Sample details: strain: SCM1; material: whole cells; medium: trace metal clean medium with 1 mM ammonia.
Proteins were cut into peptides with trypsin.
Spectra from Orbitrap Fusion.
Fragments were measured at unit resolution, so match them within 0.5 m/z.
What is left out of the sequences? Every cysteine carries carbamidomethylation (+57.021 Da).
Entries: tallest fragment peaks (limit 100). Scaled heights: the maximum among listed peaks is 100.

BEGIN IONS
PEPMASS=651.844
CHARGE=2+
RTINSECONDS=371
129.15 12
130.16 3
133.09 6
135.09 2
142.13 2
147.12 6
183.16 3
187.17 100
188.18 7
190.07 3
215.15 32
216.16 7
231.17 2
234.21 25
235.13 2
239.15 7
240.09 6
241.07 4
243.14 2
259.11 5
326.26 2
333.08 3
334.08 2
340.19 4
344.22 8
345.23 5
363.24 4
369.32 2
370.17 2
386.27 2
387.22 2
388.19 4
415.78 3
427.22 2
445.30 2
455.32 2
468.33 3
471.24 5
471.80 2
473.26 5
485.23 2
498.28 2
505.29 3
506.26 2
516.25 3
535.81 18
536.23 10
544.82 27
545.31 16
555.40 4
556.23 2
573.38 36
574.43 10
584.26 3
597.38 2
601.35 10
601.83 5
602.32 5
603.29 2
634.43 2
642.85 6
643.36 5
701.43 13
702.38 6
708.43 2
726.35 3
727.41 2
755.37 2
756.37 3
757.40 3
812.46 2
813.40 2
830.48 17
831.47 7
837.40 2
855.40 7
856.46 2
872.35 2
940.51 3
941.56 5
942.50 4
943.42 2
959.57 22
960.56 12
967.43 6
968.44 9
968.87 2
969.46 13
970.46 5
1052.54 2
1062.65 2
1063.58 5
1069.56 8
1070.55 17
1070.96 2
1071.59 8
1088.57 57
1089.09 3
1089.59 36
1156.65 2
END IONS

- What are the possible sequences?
  TIEEEKPIESK 99%

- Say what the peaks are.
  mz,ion
129.15,y1-H2O
147.12,y1
187.17,a2
215.15,b2
234.21,y2
326.26,b3-H2O
344.22,b3
363.24,y3
415.78,y7++
473.26,b4
544.82,y9++
555.40,y5-H2O
573.38,y5
574.43,y5 13C
584.26,b5-H2O
601.35,y10++
602.32,b5
603.29,b5 13C
701.43,y6
830.48,y7
831.47,y7 13C
940.51,b8
941.56,y8-H2O
959.57,y8
960.56,y8 13C
1052.54,b9-NH3
1069.56,b9
1070.55,y9-H2O
1088.57,y9

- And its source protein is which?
  Type 2 DNA topoisomerase 6 subunit B (top6B, A9A3P2), residues 616 to 626.

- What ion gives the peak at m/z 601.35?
  m/z 601.35 is due to y10++, that is, the last 10 residues (IEEEKPIESK), charge 2+.

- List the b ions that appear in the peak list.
  b2, b3, b4, b5, b8 and b9.

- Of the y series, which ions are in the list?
  y1, y2, y3, y5, y6, y7, y8, y9 and y10.